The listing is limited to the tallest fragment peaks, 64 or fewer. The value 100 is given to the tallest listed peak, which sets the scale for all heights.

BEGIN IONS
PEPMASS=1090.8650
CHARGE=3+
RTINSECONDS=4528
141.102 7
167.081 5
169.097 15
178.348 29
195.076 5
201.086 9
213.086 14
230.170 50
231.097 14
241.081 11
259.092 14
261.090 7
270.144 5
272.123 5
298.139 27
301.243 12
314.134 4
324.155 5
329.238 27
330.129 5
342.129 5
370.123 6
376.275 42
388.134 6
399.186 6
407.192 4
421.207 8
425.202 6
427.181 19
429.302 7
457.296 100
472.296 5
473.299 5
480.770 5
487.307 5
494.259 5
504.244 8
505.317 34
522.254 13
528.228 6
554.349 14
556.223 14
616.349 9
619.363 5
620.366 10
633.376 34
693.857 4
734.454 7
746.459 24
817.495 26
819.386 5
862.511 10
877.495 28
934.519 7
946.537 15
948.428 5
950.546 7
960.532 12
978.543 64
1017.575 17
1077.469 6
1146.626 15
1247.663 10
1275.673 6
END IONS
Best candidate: (+229.16)-VQPPPETPAEEEMETETEAEALQEK(+229.16)
Confidence in the match: 99%
Modified residues: a TMT 6/10/11-plex tag on the N-terminus and a TMT 6/10/11-plex tag on K25 | Chemical formula: C134[13C]8H226N30[15N]2O53S | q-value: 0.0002 | From protein: Proline-, glutamic acid- and leucine-rich protein 1 (PELP1, Q8IZL8) | Precursor neutral mass: 3269.573 Da | Residues whose order the peaks leave open: P4-E6, P8-A9, E11-E16, T17-E18
Peak identities:
PA-CO internal: 141.102
PA internal: 169.097
AE internal: 201.086
ET-H2O internal: 213.086
cleaved tag: 230.170
ET internal: 231.097
EE-H2O internal: 241.081
EE internal: 259.092
EM internal: 261.090
TPA internal: 270.144
AEA internal: 272.123
PAE internal: 298.139
a_1: 301.243
PPE internal: 324.155
b_1: 329.238
AEE internal: 330.129
EEE-H2O internal: 370.123
y_1: 376.275
EEE internal: 388.134
ETPA internal: 399.186
PPPE internal: 421.207
PPET internal: 425.202
PAEE internal: 427.181
a_2: 429.302
b_2: 457.296
y_2-H2O: 487.307
y_2: 505.317
PPPET internal: 522.254
b_3: 554.349
PAEEE internal: 556.223
y_3-NH3: 616.349
y_3: 633.376
y_4: 746.459
y_5: 817.495
b_6: 877.495
y_6: 946.537
a_7: 950.546
b_7-H2O: 960.532
b_7: 978.543
y_7: 1017.575
b_9: 1146.626
y_9: 1247.663
b_10: 1275.673

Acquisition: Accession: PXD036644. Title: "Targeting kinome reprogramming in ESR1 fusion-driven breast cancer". Organisms in this study: Homo sapiens and Mus musculus. Sample details: material: patient-derived xenograft tumor; clinical group: ER-positive breast cancer; fraction: 04. Protein digestion was performed with trypsin. Instrument: LTQ Orbitrap, HCD.